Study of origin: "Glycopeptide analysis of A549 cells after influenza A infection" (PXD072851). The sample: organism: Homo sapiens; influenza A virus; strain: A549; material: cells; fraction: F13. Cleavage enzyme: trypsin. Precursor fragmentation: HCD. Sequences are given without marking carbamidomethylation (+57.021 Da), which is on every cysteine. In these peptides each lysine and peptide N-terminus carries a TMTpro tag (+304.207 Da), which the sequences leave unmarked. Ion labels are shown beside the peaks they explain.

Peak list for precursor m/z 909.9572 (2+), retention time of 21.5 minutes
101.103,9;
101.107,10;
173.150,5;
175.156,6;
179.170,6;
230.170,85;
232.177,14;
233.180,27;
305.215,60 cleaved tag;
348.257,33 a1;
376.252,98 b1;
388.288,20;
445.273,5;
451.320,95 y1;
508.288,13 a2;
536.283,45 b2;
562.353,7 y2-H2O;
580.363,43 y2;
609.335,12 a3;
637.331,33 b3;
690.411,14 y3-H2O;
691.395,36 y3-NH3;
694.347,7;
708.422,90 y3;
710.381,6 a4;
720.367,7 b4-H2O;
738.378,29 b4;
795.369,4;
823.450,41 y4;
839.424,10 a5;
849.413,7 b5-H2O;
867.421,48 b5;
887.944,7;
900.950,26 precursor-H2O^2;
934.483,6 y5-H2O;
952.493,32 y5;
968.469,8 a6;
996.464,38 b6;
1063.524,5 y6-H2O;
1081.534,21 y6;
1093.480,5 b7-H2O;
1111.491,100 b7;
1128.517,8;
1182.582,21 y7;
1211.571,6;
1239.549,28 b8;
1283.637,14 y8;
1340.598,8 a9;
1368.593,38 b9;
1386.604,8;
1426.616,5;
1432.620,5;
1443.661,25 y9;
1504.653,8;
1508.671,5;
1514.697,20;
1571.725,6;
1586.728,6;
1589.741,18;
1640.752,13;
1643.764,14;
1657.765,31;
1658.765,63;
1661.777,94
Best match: ACTTEEDQEK
P(correct): 0.99
Chemical formula: C62[13C]14H125N15[15N]4O29S
Calculated mass: 1817.8962 Da
Precursor mass error: +2.0 ppm
Share of listed intensity explained: 68%
Organism: Homo sapiens
Neutral mass: 1817.900 Da